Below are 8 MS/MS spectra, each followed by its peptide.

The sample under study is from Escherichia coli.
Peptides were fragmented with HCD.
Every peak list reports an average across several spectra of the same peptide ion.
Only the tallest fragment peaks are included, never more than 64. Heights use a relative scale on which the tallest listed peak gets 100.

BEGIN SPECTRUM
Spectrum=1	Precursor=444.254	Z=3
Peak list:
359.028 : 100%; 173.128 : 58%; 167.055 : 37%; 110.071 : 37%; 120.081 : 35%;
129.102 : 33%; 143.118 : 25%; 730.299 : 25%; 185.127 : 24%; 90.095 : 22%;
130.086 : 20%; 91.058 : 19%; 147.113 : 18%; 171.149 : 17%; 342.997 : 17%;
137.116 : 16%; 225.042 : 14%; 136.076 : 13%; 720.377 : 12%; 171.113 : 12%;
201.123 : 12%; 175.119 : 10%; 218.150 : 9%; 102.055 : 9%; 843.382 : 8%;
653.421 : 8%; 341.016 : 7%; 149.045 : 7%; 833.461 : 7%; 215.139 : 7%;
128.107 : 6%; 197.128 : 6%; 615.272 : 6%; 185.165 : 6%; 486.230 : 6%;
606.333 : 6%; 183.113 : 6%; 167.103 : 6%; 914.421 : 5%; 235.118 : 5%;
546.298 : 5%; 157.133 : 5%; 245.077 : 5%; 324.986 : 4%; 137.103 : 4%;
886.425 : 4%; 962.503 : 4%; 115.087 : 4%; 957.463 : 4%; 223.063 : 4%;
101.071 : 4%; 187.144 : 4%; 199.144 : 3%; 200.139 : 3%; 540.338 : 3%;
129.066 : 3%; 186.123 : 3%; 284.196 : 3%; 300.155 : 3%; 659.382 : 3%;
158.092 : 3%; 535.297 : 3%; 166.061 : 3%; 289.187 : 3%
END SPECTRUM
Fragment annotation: 185.127 y1; 284.196 y2; 535.297 y4; 606.333 y5; 720.377 y6; 833.461 y7; 962.503 y8; 199.144 b2; 171.149 a2; 102.055 immonium E; 110.071 immonium H
Shortlist: {"VVGLEINANHVR(+10.01)": "90%"}
Molecular formula: C51[13C]6H97N15[15N]4O17

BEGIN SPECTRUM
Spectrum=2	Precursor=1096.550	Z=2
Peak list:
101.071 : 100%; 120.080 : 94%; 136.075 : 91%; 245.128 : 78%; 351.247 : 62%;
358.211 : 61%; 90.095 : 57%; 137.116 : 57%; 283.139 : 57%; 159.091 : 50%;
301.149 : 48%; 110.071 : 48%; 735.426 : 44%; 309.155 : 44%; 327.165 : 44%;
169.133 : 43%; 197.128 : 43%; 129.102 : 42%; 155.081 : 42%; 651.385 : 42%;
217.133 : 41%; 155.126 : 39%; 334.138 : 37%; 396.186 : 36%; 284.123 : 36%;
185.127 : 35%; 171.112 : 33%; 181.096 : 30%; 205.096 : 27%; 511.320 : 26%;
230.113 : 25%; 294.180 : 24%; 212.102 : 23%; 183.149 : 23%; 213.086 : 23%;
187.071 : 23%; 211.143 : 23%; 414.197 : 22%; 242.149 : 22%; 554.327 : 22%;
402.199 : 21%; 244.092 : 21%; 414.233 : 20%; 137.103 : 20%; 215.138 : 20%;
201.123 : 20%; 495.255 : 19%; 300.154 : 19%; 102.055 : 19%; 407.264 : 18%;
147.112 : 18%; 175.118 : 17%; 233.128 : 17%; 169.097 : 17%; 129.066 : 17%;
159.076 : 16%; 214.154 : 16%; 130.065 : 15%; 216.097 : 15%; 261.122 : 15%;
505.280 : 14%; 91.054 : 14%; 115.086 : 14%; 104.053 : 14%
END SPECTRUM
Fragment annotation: 155.126 y1; 351.247 y3; 735.426 y6; 301.149 b3; 414.233 b4; 137.116 y1-18; 155.081 b2-18; 283.139 b3-18; 284.123 b3-17; 101.071 immonium Q; 104.053 immonium M; 159.091 immonium W
Shortlist: {"ATQLMQDVTPDAWPTWPVK(+8.01)": "90%"}
Molecular formula: C94[13C]6H150N22[15N]2O29S

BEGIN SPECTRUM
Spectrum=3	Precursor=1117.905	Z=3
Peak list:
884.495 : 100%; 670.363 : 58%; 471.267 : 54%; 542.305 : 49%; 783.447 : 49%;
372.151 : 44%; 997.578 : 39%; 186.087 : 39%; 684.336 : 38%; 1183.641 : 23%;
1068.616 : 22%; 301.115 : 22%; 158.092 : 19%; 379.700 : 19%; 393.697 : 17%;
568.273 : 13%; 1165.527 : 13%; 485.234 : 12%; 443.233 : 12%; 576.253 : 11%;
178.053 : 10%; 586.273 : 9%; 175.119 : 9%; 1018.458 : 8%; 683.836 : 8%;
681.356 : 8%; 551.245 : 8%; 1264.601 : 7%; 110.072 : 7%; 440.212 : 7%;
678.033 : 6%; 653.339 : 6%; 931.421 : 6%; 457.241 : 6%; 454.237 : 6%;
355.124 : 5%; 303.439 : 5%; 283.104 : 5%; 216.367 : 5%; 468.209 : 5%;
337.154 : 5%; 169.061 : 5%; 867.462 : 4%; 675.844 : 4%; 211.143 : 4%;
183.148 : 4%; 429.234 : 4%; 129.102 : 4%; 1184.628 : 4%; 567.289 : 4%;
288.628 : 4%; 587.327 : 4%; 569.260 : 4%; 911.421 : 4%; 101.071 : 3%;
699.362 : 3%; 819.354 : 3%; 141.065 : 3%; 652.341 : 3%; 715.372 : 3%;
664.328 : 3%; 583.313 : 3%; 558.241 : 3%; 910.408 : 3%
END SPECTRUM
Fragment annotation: 175.119 y1; 471.267 y4; 542.305 y5; 670.363 y6; 783.447 y7; 884.495 y8; 997.578 y9; 1068.616 y10; 1183.641 y11; 158.092 y1-17; 454.237 y4-17; 653.339 y6-17; 867.462 y8-17; 186.087 internal NA; 301.115 internal NAD; 372.151 internal NADA; 101.071 immonium Q; 1184.628 y11 M+1
Shortlist: {"DLM(+15.99)KIEYVYQSAEQLRNADALTLQAPAQR": "90%"}
Molecular formula: C145H235N41O48S

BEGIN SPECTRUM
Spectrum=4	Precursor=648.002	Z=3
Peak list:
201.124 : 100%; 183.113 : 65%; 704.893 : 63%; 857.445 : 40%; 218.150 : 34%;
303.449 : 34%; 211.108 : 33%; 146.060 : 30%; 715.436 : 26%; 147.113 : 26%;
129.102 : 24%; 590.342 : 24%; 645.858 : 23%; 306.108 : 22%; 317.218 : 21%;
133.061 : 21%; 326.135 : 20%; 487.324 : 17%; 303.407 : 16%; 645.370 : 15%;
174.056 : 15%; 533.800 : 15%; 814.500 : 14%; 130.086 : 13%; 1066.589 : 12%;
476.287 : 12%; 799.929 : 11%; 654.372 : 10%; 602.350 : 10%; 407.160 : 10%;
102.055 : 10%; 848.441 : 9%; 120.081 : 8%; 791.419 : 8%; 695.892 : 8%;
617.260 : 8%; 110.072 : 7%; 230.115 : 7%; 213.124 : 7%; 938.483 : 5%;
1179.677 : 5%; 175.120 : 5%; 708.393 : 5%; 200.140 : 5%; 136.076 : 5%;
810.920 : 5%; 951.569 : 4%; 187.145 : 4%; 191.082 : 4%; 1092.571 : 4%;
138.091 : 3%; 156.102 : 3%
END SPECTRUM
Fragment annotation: 147.113 y1; 218.150 y2; 317.218 y3; 487.324 y5; 602.350 y6; 715.436 y7; 814.500 y8; 951.569 y9; 476.287 y9^2; 1066.589 y10; 533.800 y10^2; 1179.677 y11; 590.342 y11^2; 654.372 y12^2; 704.893 y13^2; 799.929 y14^2; 857.445 y15^2; 129.102 y1-18; 130.086 y1-17; 200.140 y2-18; 645.370 y12-18^2; 645.858 y12-17^2; 695.892 y13-18^2; 791.419 y14-17^2; 848.441 y15-18^2; 211.108 b2-18; 326.135 b3-18; 617.260 b5-18; 102.055 a1; 201.124 a2; 230.115 internal TQ; 306.108 internal DW(+3.99); 407.160 internal DW(+3.99)T; 110.072 immonium H
Shortlist: {"EVDW(+3.99)TQLDHVIDAVVAK": "99%"}
Molecular formula: C86H136N22O29

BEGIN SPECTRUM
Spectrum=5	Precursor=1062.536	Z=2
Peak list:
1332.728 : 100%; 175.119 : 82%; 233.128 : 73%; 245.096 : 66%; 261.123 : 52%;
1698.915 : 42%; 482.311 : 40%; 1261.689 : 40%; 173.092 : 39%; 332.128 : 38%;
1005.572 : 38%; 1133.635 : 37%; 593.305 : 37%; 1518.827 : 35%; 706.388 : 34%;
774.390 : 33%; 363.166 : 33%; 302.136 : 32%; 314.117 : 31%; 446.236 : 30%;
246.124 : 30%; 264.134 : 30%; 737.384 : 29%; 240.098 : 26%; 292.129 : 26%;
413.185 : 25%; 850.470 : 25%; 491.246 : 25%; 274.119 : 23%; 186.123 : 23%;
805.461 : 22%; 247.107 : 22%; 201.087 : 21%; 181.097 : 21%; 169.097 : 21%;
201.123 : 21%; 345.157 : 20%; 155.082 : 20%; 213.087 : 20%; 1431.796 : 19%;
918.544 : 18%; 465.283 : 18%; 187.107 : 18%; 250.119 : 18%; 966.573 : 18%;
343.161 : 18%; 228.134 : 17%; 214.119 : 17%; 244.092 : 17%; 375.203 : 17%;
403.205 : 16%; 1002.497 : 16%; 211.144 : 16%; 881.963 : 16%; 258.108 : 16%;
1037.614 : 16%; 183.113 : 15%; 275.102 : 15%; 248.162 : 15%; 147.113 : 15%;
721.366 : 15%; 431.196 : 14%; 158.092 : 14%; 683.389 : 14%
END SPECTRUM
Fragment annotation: 147.113 y1; 248.162 y2; 491.246 y4; 737.384 y6; 850.470 y7; 173.092 b2; 302.136 b3; 155.082 b2-18
Shortlist: {"TAEMTSALNANAVIFVDQTK": "90%"}
Molecular formula: C91H150N24O32S

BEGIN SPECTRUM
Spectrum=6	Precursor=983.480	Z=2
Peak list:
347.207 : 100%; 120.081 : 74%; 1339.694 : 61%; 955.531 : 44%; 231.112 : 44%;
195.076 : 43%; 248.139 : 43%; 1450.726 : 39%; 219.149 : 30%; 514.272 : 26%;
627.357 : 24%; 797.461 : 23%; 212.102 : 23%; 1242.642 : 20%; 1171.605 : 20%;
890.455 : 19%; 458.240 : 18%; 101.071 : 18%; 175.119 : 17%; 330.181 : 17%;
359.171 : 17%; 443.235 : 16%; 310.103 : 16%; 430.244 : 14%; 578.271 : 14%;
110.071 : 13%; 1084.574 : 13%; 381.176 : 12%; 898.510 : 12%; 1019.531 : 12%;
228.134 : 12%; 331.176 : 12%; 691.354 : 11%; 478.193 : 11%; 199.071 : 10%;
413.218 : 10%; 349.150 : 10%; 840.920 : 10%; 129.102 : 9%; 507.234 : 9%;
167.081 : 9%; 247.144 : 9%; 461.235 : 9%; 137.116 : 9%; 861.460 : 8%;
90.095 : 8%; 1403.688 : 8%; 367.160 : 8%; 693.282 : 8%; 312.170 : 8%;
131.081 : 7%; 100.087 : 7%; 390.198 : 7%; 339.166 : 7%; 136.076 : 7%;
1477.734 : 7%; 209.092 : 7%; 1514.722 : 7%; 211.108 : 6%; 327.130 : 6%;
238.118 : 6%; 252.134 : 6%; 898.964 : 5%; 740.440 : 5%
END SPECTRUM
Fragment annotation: 175.119 y1; 507.234 y5; 578.271 y6; 691.354 y7; 861.460 y9; 1019.531 y11; 1403.688 y15; 247.144 b2; 443.235 y5-64; 514.272 y6-64; 627.357 y7-64; 740.440 y8-64; 797.461 y9-64; 898.510 y10-64; 955.531 y11-64; 1084.574 y12-64; 1171.605 y13-64; 1242.642 y14-64; 1339.694 y15-64; 1514.722 y16-17; 219.149 a2; 101.071 immonium Q; 120.081 immonium F
Shortlist: {"VFM(+57.02)QPASEGTGIIAGGAM(+15.99)R": "85%"}
Molecular formula: C83H136N24O27S2

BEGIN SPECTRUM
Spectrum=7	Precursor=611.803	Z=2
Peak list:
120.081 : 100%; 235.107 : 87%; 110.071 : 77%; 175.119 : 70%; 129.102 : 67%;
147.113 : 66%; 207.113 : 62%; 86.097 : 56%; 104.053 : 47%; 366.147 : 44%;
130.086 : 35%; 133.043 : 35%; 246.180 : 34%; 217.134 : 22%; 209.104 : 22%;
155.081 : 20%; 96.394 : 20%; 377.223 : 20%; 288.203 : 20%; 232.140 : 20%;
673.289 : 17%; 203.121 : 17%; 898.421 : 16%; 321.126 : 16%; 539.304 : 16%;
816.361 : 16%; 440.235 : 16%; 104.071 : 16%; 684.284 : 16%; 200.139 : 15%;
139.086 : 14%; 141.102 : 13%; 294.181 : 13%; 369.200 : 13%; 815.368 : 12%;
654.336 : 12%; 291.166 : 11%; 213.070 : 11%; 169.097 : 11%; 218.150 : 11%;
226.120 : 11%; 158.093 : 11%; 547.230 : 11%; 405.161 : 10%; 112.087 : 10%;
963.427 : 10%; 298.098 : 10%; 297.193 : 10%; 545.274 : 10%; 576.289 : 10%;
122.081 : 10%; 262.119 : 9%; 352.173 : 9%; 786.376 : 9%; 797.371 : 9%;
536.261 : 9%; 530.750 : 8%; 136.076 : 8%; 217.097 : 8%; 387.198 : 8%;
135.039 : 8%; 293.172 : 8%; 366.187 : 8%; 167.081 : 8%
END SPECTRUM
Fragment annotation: 175.119 y1; 387.198 y3; 547.230 y4; 684.284 y5; 797.371 y6; 898.421 y7; 576.289 y10^2; 169.097 b2; 226.120 b3; 158.093 y1-17; 141.102 a2; 86.097 immonium L/I; 110.071 immonium H; 112.087 immonium R-17; 133.043 immonium C(cam)
Shortlist: {"APGVTLHC(+57.02)PDR": "99%"}
Molecular formula: C51H83N17O16S

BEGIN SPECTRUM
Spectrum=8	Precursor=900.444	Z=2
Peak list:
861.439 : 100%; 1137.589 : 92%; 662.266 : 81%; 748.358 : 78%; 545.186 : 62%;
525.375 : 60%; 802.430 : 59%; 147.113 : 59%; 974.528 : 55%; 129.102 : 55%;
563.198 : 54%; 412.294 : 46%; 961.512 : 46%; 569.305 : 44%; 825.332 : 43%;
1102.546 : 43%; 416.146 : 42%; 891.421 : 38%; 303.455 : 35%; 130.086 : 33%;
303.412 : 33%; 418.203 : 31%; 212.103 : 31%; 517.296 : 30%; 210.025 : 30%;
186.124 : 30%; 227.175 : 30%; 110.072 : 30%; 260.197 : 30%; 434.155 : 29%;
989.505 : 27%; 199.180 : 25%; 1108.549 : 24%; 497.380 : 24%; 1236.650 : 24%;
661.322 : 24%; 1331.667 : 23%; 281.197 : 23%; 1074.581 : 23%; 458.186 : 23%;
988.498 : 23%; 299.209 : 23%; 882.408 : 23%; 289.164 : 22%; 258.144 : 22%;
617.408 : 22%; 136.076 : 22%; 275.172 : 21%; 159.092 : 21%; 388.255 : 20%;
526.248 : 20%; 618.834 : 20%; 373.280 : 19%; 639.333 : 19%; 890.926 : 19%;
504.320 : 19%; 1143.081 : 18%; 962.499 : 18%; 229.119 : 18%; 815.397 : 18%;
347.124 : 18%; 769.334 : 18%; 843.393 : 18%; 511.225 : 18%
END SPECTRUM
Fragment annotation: 289.164 y3; 418.203 y4; 661.322 y6; 748.358 y7; 861.439 y8; 974.528 y9; 1137.589 y10; 569.305 y10^2; 1236.650 y11; 618.834 y11^2; 136.076 immonium Y
Shortlist: {"(+71.04)-FESEVYILSKDEGGR": "99%"}
Molecular formula: C79H122N20O28